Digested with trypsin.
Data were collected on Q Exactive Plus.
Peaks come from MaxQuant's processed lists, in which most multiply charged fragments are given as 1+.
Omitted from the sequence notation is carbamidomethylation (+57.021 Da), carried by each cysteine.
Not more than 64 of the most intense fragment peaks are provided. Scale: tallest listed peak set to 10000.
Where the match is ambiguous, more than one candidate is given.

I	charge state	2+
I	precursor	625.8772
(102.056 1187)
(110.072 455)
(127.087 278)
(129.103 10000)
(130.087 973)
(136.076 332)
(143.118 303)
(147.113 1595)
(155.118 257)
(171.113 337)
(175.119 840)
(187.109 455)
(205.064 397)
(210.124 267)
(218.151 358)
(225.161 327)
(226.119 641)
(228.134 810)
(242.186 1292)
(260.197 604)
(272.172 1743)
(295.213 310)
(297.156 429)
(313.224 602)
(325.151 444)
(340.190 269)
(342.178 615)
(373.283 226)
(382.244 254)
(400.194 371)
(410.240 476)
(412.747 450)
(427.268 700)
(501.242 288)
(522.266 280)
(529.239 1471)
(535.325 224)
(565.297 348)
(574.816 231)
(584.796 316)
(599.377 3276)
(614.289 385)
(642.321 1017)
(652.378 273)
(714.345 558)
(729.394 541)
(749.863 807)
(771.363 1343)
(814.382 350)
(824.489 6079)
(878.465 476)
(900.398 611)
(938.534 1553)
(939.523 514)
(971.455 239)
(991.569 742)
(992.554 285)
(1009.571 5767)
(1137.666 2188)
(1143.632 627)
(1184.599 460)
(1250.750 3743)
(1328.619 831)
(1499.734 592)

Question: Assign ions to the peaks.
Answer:
y1-H2O: 129.103
y7: 824.489
y9: 1009.571
prec: 1250.750
y5: 599.377
y10: 1137.666
y1: 147.113
y8: 938.534
b2: 242.186
immonium E: 102.056
y1-NH3: 130.087
b9: 991.569
b4: 427.268
int PQ: 226.119
y2: 260.197
b3: 313.224
b4-NH3: 410.240
y7++: 412.747
int PQPEL: 565.297
b2-NH3: 225.161
b3-H2O: 295.213
y9-NH3: 992.554
b6: 652.378
int PEL: 340.190
y3: 373.283

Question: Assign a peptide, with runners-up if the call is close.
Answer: LKANPQPELLK 99%

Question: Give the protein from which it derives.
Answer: Aspartate carbamoyltransferase (pyrB, A0ABD0C1G1), residues 30 to 40; the same sequence is also encoded elsewhere (other genes: 1).

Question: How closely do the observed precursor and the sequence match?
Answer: By calculation the m/z is 625.8770, which means an error of +0.3 ppm.